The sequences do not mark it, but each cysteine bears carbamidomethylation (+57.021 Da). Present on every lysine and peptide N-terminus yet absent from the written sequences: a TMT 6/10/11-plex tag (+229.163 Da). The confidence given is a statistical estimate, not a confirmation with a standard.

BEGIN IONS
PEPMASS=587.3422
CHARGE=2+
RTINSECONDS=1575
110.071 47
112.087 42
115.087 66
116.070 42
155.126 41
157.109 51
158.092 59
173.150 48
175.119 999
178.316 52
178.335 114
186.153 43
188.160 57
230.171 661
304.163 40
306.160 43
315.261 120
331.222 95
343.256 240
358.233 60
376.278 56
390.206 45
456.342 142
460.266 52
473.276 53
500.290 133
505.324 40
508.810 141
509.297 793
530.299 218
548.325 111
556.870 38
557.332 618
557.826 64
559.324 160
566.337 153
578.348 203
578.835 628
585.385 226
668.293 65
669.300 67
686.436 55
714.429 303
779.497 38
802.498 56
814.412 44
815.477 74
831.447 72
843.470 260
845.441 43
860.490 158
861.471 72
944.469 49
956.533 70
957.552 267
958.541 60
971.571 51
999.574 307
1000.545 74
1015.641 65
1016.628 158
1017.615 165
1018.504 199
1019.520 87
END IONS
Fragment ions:
- 112.09: immonium R-NH3
- 157.11: y1-H2O
- 158.09: y1-NH3
- 175.12: y1
- 230.17: intact tag
- 315.26: a1
- 331.22: y2
- 343.26: b1
- 456.34: b2
- 460.27: y3
- 500.29: b6²⁺
- 578.84: precursor-NH3²⁺
- 585.39: b3
- 686.44: a4
- 714.43: b4
- 814.41: y6-NH3
- 815.48: a5
- 843.47: b5
- 999.57: b6
Call: LLEEERR [0.95]
Mods: only the fixed ones | Calculated monoisotopic mass: 1172.6716 Da | Precursor mass error: -1.5 ppm | Explained intensity: 47% | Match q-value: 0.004 | Residues the ladder does not order: none

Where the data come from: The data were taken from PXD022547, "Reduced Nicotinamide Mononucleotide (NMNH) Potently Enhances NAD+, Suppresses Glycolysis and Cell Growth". The sample analysed here came from Homo sapiens. Recorded for this sample: material: cultured cells. Proteins were subjected to digestion with trypsin. Spectra were acquired by HCD fragmentation; the instrument was Orbitrap Fusion Lumos.